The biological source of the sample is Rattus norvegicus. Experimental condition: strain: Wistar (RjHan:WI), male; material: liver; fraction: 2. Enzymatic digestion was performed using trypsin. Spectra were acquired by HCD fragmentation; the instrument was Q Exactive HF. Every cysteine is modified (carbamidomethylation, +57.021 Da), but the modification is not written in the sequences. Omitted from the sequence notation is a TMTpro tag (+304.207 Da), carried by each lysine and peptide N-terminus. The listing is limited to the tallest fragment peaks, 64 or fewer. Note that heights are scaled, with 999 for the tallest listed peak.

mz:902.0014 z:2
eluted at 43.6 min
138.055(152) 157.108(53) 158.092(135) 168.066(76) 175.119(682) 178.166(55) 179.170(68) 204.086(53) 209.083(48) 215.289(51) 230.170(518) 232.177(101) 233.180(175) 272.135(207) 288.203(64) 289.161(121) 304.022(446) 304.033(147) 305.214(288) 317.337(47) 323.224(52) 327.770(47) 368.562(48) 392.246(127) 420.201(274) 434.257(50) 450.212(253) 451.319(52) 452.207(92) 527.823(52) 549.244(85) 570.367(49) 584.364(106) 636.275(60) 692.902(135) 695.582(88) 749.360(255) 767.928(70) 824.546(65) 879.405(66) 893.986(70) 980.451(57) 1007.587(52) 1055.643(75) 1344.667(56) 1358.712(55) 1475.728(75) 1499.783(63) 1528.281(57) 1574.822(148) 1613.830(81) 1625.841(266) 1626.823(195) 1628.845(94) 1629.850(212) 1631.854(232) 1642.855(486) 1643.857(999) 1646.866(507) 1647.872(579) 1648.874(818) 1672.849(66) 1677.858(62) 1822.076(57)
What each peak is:
175.12  y1 +R
289.16  y2 +N
420.20  y3 +M
549.24  y4 +E
636.28  y5 +S
749.36  y6 +I
392.25  b1 +S
824.55  b2 +K
584.36  b5 2+ +TEI
157.11  y1-H2O
158.09  y1-NH3
272.14  y2-NH3
305.21  whole tag
Proposed sequence: SKTEISEMNR (prob. 0.99)
PTMs: only the fixed ones
Chemical formula: C63[13C]14H133N17[15N]4O25S
Theoretical neutral mass: 1801.9853 Da
Precursor mass error: +1.6 ppm
Matched intensity: 23%
Backbone bonds with an ion: 8 of 9
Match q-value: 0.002
Residues the ladder does not order: T3-E4